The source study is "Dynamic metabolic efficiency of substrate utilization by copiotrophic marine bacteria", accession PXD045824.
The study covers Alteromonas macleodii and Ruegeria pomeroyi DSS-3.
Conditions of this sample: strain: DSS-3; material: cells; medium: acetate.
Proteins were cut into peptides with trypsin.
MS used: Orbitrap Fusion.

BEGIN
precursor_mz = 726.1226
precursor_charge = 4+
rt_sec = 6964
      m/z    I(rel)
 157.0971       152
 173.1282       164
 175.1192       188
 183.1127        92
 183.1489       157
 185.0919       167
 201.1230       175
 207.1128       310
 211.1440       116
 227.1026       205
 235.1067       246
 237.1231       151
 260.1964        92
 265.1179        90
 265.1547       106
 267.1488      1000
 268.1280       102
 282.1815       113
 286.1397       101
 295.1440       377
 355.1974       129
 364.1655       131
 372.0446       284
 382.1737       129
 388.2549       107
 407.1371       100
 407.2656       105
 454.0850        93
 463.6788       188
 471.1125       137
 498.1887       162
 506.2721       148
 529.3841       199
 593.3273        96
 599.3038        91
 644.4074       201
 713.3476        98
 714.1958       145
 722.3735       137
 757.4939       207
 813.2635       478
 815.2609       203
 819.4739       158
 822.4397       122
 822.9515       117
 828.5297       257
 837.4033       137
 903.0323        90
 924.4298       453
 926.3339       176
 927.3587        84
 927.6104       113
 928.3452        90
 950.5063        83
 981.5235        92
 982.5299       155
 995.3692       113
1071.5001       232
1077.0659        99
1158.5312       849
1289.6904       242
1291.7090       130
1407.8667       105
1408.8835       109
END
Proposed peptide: SPTYATEGMC(+57.02)ATSHPLAAQVALDLLKR (confidence 90%)
Mods: carbamidomethylation on C10
Elemental formula: C125H205N35O40S2
Calculated mass: 2900.4524 Da
Error: +3.0 ppm
Share of listed intensity explained: 14%
Bond coverage: 8 of 26
Protein's organism: Ruegeria pomeroyi
Interpreted peaks: 157.10 -> a2 | 175.12 -> y1 | 185.09 -> b2 | 268.13 -> b3-H2O | 286.14 -> b3 | 529.38 -> y4 | 644.41 -> y5 | 757.49 -> y6 | 828.53 -> y7 | 1407.87 -> y13